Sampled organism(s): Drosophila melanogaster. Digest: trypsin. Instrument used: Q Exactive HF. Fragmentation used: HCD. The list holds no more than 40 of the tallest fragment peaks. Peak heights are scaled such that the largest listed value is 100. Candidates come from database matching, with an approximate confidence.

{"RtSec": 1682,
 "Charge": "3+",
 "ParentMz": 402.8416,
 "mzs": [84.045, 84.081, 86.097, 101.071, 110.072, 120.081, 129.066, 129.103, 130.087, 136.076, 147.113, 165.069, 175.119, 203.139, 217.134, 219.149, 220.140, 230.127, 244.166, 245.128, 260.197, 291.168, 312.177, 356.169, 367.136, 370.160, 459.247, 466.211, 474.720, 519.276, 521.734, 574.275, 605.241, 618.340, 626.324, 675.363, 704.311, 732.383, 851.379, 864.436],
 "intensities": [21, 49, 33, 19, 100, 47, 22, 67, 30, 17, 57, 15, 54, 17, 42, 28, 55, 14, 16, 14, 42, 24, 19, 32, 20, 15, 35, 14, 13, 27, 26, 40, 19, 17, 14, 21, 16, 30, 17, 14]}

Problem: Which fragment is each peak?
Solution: y1 +R = 175.12; y2 +H = 312.18; y3 +F = 459.25; y3^2 = 230.13; y4 +D = 574.28; y5^2 +H = 356.17; y7^2 +GY = 466.21; immonium Q-NH3 = 84.05; immonium Q = 101.07; immonium H = 110.07; immonium F = 120.08; immonium Y = 136.08

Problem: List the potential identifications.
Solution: M[Oxidation]QGYHDFHR (0.99)